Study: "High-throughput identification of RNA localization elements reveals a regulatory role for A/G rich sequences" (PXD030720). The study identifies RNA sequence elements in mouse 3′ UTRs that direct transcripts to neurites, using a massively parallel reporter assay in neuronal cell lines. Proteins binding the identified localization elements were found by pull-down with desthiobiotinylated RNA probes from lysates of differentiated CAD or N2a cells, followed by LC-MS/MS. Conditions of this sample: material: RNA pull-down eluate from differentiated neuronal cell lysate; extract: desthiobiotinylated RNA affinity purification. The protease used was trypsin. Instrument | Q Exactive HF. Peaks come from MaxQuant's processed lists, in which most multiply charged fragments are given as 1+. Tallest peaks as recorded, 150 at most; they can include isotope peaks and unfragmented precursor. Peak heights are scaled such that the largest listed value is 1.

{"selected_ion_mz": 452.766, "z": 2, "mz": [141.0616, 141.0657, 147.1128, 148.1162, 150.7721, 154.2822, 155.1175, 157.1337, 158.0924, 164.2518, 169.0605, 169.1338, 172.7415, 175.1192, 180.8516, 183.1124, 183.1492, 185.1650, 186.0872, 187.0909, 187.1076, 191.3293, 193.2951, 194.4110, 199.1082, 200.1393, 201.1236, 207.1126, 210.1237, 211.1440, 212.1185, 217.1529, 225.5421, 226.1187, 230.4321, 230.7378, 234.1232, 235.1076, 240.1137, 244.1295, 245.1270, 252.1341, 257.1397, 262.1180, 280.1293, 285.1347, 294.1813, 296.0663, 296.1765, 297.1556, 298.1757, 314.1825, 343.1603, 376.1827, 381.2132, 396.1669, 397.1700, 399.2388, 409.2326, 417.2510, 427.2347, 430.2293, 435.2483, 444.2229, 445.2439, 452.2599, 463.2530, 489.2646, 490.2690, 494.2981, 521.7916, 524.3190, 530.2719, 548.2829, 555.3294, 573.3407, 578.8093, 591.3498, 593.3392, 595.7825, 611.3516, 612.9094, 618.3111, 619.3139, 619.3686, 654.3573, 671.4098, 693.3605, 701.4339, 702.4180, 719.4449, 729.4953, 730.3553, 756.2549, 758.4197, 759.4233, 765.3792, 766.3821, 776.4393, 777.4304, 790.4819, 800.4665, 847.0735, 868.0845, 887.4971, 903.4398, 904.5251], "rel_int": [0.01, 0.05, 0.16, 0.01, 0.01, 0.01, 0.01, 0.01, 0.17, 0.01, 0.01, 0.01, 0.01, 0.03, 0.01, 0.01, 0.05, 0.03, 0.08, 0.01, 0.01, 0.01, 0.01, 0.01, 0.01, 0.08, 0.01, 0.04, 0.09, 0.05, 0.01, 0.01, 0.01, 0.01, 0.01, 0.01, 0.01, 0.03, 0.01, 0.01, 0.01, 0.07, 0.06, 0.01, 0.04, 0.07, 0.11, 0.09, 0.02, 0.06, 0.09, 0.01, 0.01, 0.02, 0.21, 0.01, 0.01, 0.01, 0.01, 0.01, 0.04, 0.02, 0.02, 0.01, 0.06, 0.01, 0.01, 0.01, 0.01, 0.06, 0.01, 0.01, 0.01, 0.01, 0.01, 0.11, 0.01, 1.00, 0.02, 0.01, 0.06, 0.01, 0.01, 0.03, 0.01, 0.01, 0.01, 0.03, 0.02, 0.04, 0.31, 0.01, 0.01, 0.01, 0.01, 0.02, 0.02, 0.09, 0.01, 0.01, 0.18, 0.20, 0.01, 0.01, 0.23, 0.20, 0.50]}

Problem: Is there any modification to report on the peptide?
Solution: No, there is none to report.

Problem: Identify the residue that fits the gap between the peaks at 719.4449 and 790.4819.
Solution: The gap amounts to 71.0370; the matching residue is alanine (A) at residue mass 71.0371.

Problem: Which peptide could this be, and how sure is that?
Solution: NAKPLSFK (very high, 99%)

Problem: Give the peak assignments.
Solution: y1 +K = 147.11 | y2 +F = 294.18 | y3 +S = 381.21 | y4 +L = 494.30 | y5 +P = 591.35 | y5^2 = 296.18 | y6 +K = 719.44 | y7 +A = 790.48 | b2 +NA = 186.09 | b3 +K = 314.18 | b5 +PL = 524.32 | b6 +S = 611.35 | b7 +F = 758.42 | y5-18 = 573.34 | y6-18 = 701.43 | y6-17 = 702.42 | b2-17 = 169.06 | b3-17 = 297.16 | b6-18 = 593.34 | a2 = 158.09 | parent = 904.53 | internal-LS-18 = 183.11 | internal-PL-28 = 183.15 | internal-AK = 200.14 | internal-LS = 201.12 | internal-SF-28 = 207.11 | internal-PL = 211.14 | internal-SF = 235.11 | internal-PLS = 298.18 | internal-PLSF = 445.24 | y1 iso1 = 148.12 | b2 iso1 = 187.09

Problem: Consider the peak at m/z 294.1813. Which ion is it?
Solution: The peak at m/z 294.1813 comes from y2, that is, the last 2 residues (FK), charge 1+.

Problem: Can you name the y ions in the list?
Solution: y1, y2, y3, y4, y5, y6 and y7.

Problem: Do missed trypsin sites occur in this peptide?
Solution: None present.

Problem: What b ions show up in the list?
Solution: b2, b3, b5, b6 and b7.